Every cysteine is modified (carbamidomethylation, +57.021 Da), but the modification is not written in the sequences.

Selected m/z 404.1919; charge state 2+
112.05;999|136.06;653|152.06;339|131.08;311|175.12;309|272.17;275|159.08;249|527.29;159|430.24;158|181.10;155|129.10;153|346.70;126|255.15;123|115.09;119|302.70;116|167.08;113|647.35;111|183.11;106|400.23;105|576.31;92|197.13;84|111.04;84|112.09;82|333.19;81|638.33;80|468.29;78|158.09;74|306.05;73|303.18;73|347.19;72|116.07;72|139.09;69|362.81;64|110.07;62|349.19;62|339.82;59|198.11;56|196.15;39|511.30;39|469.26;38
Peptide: AST(+79.97)VPPR
Certainty: moderate
Other possibilities: AS(+79.97)TVPPR (very low)
The site of the modification is ambiguous.
Protein: F-box domain-containing protein (NCU08403, Q7SC50)
Position in protein: 96-102
Species: Neurospora crassa
Measured neutral mass: 806.369 Da
Fragment ions for the leading candidate: 112.09 [Imm-R-NH3], 131.08 [a2], 158.09 [y1-NH3], 159.08 [b2], 175.12 [y1], 255.15 [y2-NH3], 272.17 [y2], 468.29 [y4]

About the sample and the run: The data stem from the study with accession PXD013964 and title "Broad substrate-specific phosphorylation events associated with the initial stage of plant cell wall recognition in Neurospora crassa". Sample organism: Neurospora crassa. Peptides were generated by digestion with trypsin. Instrument used: Q Exactive.